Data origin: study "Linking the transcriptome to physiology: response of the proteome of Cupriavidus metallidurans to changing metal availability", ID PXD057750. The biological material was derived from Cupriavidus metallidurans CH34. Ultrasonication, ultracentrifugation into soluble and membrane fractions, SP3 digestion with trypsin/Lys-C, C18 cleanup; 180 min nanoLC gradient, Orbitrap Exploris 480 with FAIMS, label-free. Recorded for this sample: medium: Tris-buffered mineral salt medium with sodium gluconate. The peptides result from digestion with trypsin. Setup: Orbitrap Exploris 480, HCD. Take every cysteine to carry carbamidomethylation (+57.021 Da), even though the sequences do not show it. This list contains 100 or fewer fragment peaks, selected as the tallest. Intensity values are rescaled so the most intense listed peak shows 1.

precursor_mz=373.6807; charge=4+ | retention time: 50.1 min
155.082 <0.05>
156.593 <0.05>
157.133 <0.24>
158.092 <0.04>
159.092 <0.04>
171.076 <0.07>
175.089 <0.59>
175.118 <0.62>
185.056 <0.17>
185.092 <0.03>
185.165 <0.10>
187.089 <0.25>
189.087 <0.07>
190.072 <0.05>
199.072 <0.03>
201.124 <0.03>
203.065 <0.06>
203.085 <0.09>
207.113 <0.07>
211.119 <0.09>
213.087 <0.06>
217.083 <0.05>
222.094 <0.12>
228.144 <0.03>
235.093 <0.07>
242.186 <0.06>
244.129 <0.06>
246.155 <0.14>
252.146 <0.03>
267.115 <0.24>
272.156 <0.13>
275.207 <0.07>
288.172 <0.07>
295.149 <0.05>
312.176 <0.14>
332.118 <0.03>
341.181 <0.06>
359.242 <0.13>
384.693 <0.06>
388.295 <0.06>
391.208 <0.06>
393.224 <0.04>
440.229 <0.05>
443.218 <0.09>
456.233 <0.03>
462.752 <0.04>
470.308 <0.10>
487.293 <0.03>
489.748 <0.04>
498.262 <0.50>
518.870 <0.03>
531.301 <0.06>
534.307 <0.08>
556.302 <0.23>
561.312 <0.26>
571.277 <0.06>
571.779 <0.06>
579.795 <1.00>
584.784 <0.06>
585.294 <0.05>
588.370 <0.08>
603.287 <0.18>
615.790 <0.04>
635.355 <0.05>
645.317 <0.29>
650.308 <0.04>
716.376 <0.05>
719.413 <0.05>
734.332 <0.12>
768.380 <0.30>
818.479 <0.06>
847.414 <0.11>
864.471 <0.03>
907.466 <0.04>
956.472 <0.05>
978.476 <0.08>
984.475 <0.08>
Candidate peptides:
1) AMMYARPDLMHR (0.99)
Mods: none; Calculated monoisotopic mass: 1490.6945 Da; Intensity explained: 50%; Bond coverage: 8 of 11; Protein: Uroporphyrinogen decarboxylase (hemE, Q1LHL3); Observed mass: 1490.694 Da
Annotation: {"175.118": "y1", "312.176": "y2", "156.593": "y2++", "443.218": "y3", "556.302": "y4", "768.380": "y6", "384.693": "y6++", "498.262": "y8++", "579.795": "y9++", "645.317": "y10++", "203.085": "b2", "158.092": "y1-NH3", "295.149": "y2-NH3", "907.466": "y7-NH3", "489.748": "y8-NH3++", "571.277": "y9-NH3++", "175.089": "a2", "185.092": "int PD-CO", "213.087": "int PD", "228.144": "int AR", "391.208": "int YAR", "571.779": "y9-NH3++ 13C"}